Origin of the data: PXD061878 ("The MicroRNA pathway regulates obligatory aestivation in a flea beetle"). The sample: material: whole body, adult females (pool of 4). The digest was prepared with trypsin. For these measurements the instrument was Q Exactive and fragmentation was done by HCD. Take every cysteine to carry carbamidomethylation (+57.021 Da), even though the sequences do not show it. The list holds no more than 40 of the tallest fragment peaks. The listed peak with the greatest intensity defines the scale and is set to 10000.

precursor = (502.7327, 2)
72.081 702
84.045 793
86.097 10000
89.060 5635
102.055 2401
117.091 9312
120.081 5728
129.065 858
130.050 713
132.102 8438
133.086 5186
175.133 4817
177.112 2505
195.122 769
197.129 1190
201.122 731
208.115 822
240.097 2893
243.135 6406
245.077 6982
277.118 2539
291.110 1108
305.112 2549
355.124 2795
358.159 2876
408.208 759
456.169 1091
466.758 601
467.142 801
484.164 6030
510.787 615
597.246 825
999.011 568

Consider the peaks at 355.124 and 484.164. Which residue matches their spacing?
Difference 129.040, in line with glutamate (E) (residue mass 129.043).

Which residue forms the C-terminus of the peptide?
L/I (leucine or isoleucine).

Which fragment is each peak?
- 132.102: y1
- 408.208: y3
- 240.097: b2
- 355.124: b3
- 484.164: b4
- 597.246: b5
- 243.135: y2-H2O
- 467.142: b4-NH3
- 84.045: a1
- 456.169: a4
- 245.077: int DE
- 277.118: int FE
- 358.159: int DEL
- 86.097: imm. L/I
- 102.055: imm. E
- 120.081: imm. F

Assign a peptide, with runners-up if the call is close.
(-17.03)-QQDELFEL
Conf.: very strong, 99%

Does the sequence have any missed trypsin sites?
Zero missed sites.